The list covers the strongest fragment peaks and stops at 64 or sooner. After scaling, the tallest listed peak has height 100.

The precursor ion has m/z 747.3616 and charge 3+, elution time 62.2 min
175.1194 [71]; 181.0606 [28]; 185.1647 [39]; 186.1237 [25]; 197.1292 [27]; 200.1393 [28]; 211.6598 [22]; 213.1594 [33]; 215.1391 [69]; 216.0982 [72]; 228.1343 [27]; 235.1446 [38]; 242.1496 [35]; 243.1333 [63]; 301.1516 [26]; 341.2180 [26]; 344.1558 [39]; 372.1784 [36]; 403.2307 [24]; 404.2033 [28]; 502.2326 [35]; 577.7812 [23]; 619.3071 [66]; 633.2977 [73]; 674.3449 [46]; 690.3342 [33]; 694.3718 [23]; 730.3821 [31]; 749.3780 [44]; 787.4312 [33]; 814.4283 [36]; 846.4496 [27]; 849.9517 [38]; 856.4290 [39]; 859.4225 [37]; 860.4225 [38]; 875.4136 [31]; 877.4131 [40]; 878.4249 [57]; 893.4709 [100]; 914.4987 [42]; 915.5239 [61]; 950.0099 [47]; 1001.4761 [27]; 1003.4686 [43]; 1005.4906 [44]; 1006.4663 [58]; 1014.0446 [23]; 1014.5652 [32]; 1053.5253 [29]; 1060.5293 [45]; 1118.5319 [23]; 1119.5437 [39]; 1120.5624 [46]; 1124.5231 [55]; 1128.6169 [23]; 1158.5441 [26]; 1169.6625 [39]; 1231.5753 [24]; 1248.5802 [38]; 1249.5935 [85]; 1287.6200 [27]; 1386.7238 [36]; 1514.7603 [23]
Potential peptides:
1) NIIHTYNM[+15.9949]LPDAM[+15.9949]SFELAK (prob. 0.90)
Theoretical neutral mass: 2239.0653 Da; Precursor mass error: -1.1 ppm; Intensity explained: 15%; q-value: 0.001; Protein's organism: Mus musculus; Observed mass: 2239.063 Da; Order taken from the database: N1-I2, H4-N7, P10-M13, S14-K19
Annotation:
| m/z | ion |
|---|---|
| 619.3071 | y11^2 |
| 1124.5231 | y10 |
| 1060.5293 | y10-CH4SO |
| 1003.4686 | b8 |
| 856.4290 | b7 |
| 502.2326 | b8^2 |
| 200.1393 | a2 |
| 228.1343 | b2 |
| 341.2180 | b3 |
| 694.3718 | y6 |

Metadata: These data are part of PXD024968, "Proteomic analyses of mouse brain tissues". Material from Mus musculus was analysed. Proteolysis: trypsin. How were the spectra acquired? On Q Exactive HF, using HCD.